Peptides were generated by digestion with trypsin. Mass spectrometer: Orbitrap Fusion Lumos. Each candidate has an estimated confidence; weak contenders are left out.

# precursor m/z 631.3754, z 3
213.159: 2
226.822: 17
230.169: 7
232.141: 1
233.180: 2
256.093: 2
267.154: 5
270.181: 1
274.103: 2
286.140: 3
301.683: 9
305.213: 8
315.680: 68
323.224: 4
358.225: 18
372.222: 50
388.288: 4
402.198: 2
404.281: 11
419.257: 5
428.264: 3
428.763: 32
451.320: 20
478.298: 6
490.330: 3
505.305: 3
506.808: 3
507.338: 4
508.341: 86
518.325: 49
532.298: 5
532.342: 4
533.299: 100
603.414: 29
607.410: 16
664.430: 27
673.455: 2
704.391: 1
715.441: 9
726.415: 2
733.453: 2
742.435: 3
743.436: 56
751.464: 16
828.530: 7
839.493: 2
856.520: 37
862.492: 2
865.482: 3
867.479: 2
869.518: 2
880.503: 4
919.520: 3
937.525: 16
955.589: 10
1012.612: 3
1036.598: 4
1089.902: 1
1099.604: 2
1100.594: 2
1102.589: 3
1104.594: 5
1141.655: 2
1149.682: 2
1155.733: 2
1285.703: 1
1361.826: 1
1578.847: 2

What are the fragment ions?
213.159 → internal-LV
256.093 → internal-GES-H2O
270.181 → internal-LVG
274.103 → internal-GES
286.140 → internal-VGE
305.213 → cleaved tag
419.257 → b1
451.320 → y1
490.330 → y2-H2O
505.305 → a2
508.341 → y2
533.299 → b2
607.410 → y3
664.430 → y4
715.441 → a4
726.415 → b4-NH3
733.453 → y5-H2O
743.436 → b4
751.464 → y5
828.530 → a5
839.493 → b5-NH3
856.520 → b5
862.492 → y6-H2O
880.503 → y6
919.520 → y7-H2O
937.525 → y7
955.589 → b6
1012.612 → b7
1036.598 → y8
1141.655 → b8
1149.682 → y9
1285.703 → b10

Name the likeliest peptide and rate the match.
{"[+304.2071]-NNPLLVGESGVGK[+304.2071]": "confident"}

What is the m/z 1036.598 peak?
It is y8 at m/z 1036.598: the last 8 residues (VGESGVGK), charge 1+.

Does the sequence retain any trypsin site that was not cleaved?
Missed sites: 0.

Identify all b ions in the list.
b1, b2, b4, b5, b6, b7, b8 and b10.